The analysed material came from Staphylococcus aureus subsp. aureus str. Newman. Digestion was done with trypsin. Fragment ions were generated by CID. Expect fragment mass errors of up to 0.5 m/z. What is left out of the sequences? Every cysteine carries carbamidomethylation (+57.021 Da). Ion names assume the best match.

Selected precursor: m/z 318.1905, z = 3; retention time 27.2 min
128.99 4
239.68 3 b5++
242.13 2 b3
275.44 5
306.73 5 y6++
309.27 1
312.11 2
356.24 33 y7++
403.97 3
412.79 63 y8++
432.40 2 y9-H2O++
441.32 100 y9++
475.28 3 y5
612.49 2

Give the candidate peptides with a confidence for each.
{"AGIVHASIGK": 0.99}